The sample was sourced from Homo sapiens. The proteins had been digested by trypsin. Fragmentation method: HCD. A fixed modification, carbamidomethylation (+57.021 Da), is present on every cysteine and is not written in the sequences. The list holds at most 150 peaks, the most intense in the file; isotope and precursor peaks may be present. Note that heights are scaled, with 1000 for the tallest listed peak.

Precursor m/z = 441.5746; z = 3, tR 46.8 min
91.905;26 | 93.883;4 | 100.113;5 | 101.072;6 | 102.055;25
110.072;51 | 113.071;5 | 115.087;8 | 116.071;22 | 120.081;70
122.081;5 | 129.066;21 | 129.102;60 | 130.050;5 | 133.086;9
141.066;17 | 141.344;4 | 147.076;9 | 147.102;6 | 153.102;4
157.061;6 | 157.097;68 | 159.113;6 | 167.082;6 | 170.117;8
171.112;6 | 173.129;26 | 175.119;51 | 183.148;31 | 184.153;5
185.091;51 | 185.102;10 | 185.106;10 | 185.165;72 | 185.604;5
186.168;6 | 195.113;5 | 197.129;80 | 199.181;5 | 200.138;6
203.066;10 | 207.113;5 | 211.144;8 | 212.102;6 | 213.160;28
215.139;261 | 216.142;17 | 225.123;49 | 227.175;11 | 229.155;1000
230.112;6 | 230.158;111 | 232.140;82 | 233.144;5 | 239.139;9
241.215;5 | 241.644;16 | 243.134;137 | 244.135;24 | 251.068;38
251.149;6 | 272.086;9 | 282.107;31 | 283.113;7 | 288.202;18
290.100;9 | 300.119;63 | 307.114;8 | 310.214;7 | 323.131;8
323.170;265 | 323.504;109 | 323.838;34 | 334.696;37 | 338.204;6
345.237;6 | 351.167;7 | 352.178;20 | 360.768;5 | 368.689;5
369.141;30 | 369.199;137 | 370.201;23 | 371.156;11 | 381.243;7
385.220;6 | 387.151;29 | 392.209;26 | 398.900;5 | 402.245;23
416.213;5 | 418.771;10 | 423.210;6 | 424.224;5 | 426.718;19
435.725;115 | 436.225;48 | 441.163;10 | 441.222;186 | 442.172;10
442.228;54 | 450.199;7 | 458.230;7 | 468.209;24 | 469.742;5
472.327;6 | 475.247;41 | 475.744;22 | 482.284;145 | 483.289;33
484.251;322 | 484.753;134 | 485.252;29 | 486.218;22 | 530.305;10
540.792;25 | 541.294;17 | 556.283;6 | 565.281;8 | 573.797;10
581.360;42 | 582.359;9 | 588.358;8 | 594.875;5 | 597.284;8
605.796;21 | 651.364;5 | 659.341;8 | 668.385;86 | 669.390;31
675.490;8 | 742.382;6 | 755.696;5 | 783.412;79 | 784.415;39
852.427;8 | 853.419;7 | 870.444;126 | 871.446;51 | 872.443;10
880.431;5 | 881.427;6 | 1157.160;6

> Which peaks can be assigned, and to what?
175.119 y1 +R
232.140 y2 +G
369.199 y3 +H
185.102 y3++
482.284 y4 +L
241.644 y4++
668.385 y6 +SV
334.696 y6++
783.412 y7 +D
392.209 y7++
870.444 y8 +S
435.725 y8++
484.251 y9++ +P
323.170 y9+++
540.792 y10++ +L
243.134 b2 +EL
651.364 y6-NH3
852.427 y8-H2O
853.419 y8-NH3
426.718 y8-H2O++
475.247 y9-H2O++
225.123 b2-H2O
338.204 b3-H2O
102.055 a1
215.139 a2
157.097 PS-CO internal
167.082 PS-H2O internal
183.148 LP-CO internal
185.091 PS internal
185.165 VL-CO internal
199.181 LL-CO internal
203.066 SD internal
211.144 LP internal
213.160 VL internal
227.175 LL internal
251.149 LH internal
272.086 SDS-H2O internal
282.107 PSD-H2O internal
290.100 SDS internal
300.119 PSD internal
387.151 PSDS internal
486.218 PSDSV internal
110.072 immonium H
184.153 LP-CO internal isotope
185.604 y3++ isotope
186.168 VL-CO internal isotope
216.142 a2 isotope
233.144 y2 isotope
244.135 b2 isotope
283.113 PSD-H2O internal isotope
323.504 y9+++ isotope
323.838 y9+++ 2nd isotope
370.201 y3 isotope
436.225 y8++ isotope
475.744 y9-H2O++ isotope
483.289 y4 isotope
484.753 y9++ isotope
485.252 y9++ 2nd isotope
541.294 y10++ isotope
669.390 y6 isotope
784.415 y7 isotope
871.446 y8 isotope
872.443 y8 2nd isotope

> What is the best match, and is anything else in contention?
ELLPSDSVLHGR, confident, 99%